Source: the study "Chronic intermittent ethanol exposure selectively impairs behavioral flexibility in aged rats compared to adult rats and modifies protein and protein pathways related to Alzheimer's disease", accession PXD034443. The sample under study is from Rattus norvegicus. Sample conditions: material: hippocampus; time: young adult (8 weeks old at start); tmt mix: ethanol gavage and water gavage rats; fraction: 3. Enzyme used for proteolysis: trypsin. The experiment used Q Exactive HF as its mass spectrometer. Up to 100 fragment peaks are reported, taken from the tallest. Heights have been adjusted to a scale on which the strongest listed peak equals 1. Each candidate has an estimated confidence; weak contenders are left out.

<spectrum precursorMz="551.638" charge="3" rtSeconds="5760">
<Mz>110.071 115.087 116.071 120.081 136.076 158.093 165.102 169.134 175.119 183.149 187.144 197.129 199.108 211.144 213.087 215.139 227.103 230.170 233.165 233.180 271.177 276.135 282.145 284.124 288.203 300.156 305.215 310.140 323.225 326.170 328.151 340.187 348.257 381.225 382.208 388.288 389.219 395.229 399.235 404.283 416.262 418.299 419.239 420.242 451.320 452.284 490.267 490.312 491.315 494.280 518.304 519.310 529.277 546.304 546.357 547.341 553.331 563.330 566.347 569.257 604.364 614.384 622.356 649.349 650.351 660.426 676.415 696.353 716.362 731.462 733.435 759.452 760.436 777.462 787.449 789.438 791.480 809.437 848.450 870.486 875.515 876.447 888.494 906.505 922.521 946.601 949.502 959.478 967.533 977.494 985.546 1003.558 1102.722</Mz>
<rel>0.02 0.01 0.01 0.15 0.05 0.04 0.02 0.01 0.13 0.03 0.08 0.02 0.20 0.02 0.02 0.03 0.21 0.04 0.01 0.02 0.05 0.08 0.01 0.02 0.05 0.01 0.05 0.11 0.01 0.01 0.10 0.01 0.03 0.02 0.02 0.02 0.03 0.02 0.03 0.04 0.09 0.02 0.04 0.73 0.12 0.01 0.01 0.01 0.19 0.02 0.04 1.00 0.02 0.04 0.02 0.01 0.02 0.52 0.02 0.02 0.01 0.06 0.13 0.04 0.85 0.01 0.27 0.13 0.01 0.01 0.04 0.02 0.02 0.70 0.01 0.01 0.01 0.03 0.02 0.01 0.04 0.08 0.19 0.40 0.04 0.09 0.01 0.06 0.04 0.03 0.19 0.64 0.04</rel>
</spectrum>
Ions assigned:
- 519.310: b2+
- 650.351: b3+
- 420.242: b1+
- 777.462: y6+
- 1003.558: y8+
- 563.330: y4+
- 906.505: y7+
- 676.415: y5+
- 227.103: internal PE
- 199.108: internal PE-CO
- 888.494: y7-H2O+
- 985.546: y8-H2O+
- 491.315: a2+
- 120.081: imm. F
- 622.356: a3+
- 175.119: y1+
- 310.140: internal PET-H2O
- 328.151: internal PET
- 416.262: y3+
- 187.144: internal TI-CO
- 276.135: internal FQ
- 876.447: b5+
- 959.478: b6-H2O+
- 305.215: tag ion
- 288.203: y2+
- 271.177: y2-NH3+
- 158.093: y1-NH3+
- 546.304: y4-NH3+
- 215.139: internal TI
- 389.219: internal IFQ
- 977.494: b6+
- 399.235: y3-NH3+
- 848.450: a5+
- 197.129: internal TI-H2O
- 759.452: y6-H2O+
- 760.436: y6-NH3+
- 716.362: internal PETIFQ
- 490.267: internal TIFQ
- 949.502: a6+
Proposed sequence: [+304.2071]-DVMPETIFQIR (high)
Mods: a TMTpro tag on the N-terminus
Explained intensity: 83%
Cleavages seen: 10 of 10
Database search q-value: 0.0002
Source protein: Cadherin 9 (Cdh9, A0ABK0LDS0)
Residues: 709-719
Protein's organism: Rattus norvegicus
Residues the ladder does not order: none